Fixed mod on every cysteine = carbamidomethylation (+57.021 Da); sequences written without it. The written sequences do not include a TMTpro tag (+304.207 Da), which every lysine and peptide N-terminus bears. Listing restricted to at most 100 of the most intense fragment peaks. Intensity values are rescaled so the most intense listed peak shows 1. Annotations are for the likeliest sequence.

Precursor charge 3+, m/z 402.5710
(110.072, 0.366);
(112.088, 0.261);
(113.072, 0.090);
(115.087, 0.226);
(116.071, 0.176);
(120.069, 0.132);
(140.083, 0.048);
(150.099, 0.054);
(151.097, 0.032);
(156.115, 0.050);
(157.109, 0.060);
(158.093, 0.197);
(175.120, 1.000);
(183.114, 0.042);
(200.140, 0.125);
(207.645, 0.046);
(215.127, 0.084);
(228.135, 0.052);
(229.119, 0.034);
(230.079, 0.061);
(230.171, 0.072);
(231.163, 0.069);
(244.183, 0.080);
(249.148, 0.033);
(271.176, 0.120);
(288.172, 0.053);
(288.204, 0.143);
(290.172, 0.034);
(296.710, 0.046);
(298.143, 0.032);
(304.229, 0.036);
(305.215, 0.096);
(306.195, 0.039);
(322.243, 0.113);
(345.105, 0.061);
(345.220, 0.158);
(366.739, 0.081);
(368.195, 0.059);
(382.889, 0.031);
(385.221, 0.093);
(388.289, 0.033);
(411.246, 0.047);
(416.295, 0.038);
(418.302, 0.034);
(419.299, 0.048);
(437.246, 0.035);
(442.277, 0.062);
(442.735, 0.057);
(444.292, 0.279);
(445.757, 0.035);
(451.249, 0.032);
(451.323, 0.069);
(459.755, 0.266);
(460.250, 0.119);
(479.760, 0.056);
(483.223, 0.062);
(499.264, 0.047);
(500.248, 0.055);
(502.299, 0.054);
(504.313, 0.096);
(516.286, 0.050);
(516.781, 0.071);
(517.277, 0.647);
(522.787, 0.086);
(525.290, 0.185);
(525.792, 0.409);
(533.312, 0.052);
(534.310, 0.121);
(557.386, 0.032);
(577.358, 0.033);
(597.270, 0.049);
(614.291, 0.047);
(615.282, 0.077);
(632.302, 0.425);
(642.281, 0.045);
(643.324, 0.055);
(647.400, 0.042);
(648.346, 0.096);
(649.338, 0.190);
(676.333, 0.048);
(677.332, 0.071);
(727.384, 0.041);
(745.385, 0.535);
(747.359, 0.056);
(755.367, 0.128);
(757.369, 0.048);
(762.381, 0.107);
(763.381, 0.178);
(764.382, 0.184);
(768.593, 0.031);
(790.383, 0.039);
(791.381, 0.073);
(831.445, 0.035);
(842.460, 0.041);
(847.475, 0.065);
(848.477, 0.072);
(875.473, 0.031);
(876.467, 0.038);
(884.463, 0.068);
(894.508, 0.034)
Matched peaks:
y1+: 175.120
y2+: 288.204
y4+: 517.277
y5+: 632.302
y6+: 745.385
b1++: 231.163
b3++: 345.220
b5++: 459.755
y1-H2O+: 157.109
y1-NH3+: 158.093
y2-NH3+: 271.176
y3-NH3+: 385.221
y4-H2O+: 499.264
y4-NH3+: 500.248
y5-H2O+: 614.291
y5-NH3+: 615.282
y6-H2O+: 727.384
int(DDN): 345.105
imm R-NH3: 112.088
tag ion: 305.215
Potential peptides:
1. RLDDNIR (confidence 95%)
Chemical formula: C44[13C]7H89N15[15N]2O16 | Calculated mass: 1204.6849 Da | Intensity explained: 41% | Bonds covered: 5 of 6 | Protein match: Vacuolar protein sorting-associated protein 53 homolog (Vps53, Q8CCB4) | Observed mass: 1204.691 Da | Order not fixed by the main ion series: D4-N5

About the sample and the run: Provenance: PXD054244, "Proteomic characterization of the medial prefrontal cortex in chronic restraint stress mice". This one is from Mus musculus. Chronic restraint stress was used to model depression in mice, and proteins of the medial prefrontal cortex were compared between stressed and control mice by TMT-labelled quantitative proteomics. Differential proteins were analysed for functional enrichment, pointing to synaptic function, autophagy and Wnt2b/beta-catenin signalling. Digestion: trypsin. The measurements were made on Orbitrap Fusion Lumos.